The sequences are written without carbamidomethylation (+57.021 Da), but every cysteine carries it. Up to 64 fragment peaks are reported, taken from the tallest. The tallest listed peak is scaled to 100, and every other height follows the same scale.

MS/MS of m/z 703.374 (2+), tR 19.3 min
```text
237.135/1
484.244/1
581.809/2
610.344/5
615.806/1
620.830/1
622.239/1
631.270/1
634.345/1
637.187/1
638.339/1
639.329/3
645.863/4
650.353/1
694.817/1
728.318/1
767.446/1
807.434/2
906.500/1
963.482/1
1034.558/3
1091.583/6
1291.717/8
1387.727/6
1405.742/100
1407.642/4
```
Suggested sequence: DAKGGAVEFRVEK
Certainty: strong
PTMs: none; Elemental formula: C61H100N18O20; Share of listed intensity explained: 75%; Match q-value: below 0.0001; Protein: Large ribosomal subunit protein uL1 (rplA, B8H0P3); Position in protein: 153-165; Neutral mass: 1404.733 Da; Stretches of unproven order: G5-A6, E8-K13
Fragment matches: 807.434 is y_6; 906.500 is y_7; 1034.558 is y_9; 1091.583 is y_10; 610.344 is y_11++; 645.863 is y_12++; 1405.742 is prec

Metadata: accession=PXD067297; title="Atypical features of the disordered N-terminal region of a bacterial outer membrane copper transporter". The sample derives from Caulobacter vibrioides NA1000. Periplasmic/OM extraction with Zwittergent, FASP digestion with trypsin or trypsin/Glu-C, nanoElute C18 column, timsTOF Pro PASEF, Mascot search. Sample details: strain: NA1000; medium: PYE. Digested with trypsin. The instrument in this experiment was timsTOF Pro.